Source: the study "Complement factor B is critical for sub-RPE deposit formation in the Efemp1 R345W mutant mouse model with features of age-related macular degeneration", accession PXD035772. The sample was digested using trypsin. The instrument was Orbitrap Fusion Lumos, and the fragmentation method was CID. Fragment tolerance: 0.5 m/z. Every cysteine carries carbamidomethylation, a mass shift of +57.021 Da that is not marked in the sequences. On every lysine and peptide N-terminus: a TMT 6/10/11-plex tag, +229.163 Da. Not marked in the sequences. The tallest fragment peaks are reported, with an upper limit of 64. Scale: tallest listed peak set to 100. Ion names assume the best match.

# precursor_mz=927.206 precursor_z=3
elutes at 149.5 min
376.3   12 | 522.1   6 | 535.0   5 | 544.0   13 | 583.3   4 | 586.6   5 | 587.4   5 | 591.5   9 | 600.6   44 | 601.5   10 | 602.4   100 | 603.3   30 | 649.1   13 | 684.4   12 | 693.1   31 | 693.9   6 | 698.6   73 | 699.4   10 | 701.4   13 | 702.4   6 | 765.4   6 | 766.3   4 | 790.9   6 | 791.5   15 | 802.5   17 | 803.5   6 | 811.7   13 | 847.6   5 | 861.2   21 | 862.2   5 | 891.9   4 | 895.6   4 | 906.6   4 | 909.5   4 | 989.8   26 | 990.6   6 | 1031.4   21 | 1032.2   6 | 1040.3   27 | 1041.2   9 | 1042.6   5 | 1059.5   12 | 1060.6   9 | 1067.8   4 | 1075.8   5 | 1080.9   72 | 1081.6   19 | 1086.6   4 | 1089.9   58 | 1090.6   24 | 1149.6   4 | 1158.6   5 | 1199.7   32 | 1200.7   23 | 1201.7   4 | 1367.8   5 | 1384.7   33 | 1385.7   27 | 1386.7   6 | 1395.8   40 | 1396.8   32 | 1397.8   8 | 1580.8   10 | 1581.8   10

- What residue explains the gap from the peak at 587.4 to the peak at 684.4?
  The match is proline (P): gap 97.0, residue mass 97.1.

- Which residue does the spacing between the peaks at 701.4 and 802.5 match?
  The spacing of 101.1 matches threonine (T), whose residue mass is 101.0.

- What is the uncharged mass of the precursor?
  2778.596 Da, from (m/z − 1.00728) × 3.

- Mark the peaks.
  y1: 376.3
b6 2+: 544.0
b1: 587.4
b7-H2O 2+: 591.5
b7 2+: 600.6
y3: 602.4
y3 iso1: 603.3
b8 2+: 649.1
b2: 684.4
y10 2+: 693.1
b9 2+: 698.6
y4: 701.4
y4 iso1: 702.4
y12 2+: 790.9
y5: 802.5
y5 iso1: 803.5
b11 2+: 811.7
y13 2+: 847.6
b12 2+: 861.2
b14 2+: 989.8
b15-H2O 2+ or b15-NH3 2+: 1031.4
b15 2+: 1040.3
y7-NH3: 1042.6
y7: 1059.5
y7 iso1: 1060.6
b16-H2O 2+: 1080.9
b6: 1086.6
b16 2+: 1089.9
y8: 1158.6
b7: 1199.7
b7 iso1: 1200.7
y10: 1384.7
y10 iso1: 1385.7
b9: 1395.8
b9 iso1: 1396.8
y12: 1580.8
y12 iso1: 1581.8

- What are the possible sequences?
  * KPEATTLPVPEVQETVPEK (prob. 0.99)